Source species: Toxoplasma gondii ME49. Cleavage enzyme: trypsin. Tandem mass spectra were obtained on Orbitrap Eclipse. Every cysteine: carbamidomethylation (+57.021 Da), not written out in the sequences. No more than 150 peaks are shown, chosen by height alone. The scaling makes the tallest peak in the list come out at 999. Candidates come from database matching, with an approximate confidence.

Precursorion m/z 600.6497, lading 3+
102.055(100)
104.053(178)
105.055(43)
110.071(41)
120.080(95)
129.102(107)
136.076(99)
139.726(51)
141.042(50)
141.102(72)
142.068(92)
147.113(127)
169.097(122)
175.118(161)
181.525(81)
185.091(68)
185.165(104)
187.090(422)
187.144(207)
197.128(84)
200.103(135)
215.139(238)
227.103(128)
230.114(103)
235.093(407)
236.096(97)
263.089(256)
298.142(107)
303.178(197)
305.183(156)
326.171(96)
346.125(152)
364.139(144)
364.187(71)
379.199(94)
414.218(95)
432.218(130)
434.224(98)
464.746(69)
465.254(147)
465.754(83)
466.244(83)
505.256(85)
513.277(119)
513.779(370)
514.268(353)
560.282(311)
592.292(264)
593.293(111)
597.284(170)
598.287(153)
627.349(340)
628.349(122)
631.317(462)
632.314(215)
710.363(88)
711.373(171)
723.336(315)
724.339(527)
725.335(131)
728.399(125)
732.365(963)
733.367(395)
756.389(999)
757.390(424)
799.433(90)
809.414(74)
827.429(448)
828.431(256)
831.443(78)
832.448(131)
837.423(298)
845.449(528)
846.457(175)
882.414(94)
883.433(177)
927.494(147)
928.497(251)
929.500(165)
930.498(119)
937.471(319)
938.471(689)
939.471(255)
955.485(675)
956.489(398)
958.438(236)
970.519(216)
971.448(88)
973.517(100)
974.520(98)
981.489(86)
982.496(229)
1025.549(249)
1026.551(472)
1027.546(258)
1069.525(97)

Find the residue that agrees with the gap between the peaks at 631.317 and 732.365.
For a gap of 101.048, the match is threonine (T), with residue mass 101.048.

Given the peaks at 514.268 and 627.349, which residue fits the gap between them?
Gap: 113.081 | Match: leucine or isoleucine (L/I) | Residue mass: 113.084

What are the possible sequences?
#1 RVEELEAQLTAQEQR [99%]

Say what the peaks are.
102.06 is imm E; 120.08 is b2-NH3^2+; 175.12 is y1; 187.14 is internal LT-CO; 197.13 is internal LT-H2O; 200.10 is internal AQ; 215.14 is internal LT; 303.18 is y2; 414.22 is b7^2+; 432.22 is y3; 514.27 is b4; 560.28 is y4; 627.35 is b5; 628.35 is b5 iso1; 631.32 is y5; 728.40 is a6; 732.37 is y6; 733.37 is y6 iso1; 756.39 is b6; 757.39 is b6 iso1; 799.43 is a7; 809.41 is b7-H2O; 827.43 is b7; 828.43 is b7 iso1; 845.45 is y7; 846.46 is y7 iso1; 927.49 is a8; 937.47 is b8-H2O; 955.49 is b8; 956.49 is b8 iso1; 973.52 is y8; 974.52 is y8 iso1
Probable co-eluting peptide: MMTIMSAEASK/2 at m/z 600.28, with 147.11 is y1; 263.09 is b2; 305.18 is y3; 364.14 is b3; 434.22 is y4; 592.29 is y6; 723.34 is y7